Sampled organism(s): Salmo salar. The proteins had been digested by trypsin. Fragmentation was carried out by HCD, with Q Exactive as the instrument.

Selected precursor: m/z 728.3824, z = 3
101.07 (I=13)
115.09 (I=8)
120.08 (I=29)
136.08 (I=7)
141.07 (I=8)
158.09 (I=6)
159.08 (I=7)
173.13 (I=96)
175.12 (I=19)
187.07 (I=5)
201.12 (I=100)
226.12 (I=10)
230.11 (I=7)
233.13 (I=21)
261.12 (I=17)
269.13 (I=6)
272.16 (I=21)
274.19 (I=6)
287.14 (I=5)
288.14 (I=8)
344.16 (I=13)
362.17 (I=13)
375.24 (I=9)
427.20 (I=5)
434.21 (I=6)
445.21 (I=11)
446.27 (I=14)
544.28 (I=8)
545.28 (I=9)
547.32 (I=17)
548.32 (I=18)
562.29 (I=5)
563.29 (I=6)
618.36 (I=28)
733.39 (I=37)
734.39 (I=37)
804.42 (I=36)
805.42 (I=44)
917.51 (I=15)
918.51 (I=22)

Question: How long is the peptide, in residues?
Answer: Residues: 21.

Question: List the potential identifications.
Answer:
* SLAPYTTVFGTQLADATATVR, near certain

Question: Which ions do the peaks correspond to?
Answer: 101.07 = imm. Q; 120.08 = imm. F; 136.08 = imm. Y; 141.07 = internal-GT-H2O; 158.09 = y1-NH3; 159.08 = internal-GT; 173.13 = a2; 175.12 = y1; 187.07 = internal-AD; 201.12 = b2; 230.11 = internal-TQ; 233.13 = internal-PY-CO; 261.12 = internal-PY; 269.13 = internal-GTQ-H2O; 272.16 = b3; 274.19 = y2; 287.14 = internal-GTQ; 344.16 = internal-PYT-H2O; 362.17 = internal-PYT; 375.24 = y3; 446.27 = y4; 547.32 = y5; 562.29 = internal-PYTTV; 618.36 = y6; 733.39 = y7; 804.42 = y8; 917.51 = y9

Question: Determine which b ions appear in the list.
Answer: b2 and b3.